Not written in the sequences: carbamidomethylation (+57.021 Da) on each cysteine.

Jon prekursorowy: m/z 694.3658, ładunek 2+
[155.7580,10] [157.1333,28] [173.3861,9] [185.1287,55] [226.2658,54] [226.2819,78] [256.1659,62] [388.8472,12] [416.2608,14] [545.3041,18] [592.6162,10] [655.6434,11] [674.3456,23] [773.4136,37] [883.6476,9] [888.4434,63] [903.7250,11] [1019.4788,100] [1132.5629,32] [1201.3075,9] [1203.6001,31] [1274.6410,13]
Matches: {"LAALMDVEEGALR": "firm"}
Mods: none | Molecular formula: C59H102N16O20S | Error: -0.5 ppm | Intensity explained: 69% | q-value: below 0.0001 | Precursor neutral mass: 1386.717 Da | Order taken from the database: G10-R13
Matched peaks:
157.1333 → a2
185.1287 → b2
256.1659 → b3
416.2608 → y4
545.3041 → y5
674.3456 → y6
773.4136 → y7
888.4434 → y8
1019.4788 → y9
1132.5629 → y10
1203.6001 → y11
1274.6410 → y12

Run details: Species listed for the study: Synechocystis sp. PCC 6803 and Chlamydomonas reinhardtii. The sample: extract: co-immunoprecipitation eluate, in-gel trypsin digest. Digestion protease: trypsin. Ions fragmented via HCD.